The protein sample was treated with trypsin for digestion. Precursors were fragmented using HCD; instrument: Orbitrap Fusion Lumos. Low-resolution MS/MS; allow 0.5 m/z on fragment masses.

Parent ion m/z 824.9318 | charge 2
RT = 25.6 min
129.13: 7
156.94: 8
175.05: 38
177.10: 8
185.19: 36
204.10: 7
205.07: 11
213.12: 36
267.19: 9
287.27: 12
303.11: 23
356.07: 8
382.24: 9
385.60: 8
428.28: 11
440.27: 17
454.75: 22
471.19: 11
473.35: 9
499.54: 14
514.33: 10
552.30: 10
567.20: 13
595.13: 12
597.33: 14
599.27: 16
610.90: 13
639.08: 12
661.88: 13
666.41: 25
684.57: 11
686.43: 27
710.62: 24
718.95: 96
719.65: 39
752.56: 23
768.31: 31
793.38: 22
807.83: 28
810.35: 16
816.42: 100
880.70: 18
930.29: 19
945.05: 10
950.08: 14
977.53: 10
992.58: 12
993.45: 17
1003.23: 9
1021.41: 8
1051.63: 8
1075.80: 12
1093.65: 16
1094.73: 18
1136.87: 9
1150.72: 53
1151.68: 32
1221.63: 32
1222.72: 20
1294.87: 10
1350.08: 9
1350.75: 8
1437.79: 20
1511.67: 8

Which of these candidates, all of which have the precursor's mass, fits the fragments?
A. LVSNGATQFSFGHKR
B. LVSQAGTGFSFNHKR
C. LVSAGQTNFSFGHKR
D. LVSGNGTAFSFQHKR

Option B, LVSQAGTGFSFNHKR.

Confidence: 0.99
Ion assignments: {"y1": 175.05, "a2": 185.19, "b2": 213.12, "y2": 303.11, "b4": 428.28, "y3": 440.27, "a5": 471.19, "y13²⁺": 718.95, "y14²⁺": 768.31, "y8": 992.58, "y9": 1093.65, "y10": 1150.72, "y10 M+1": 1151.68, "y11": 1221.63, "y11 M+1": 1222.72}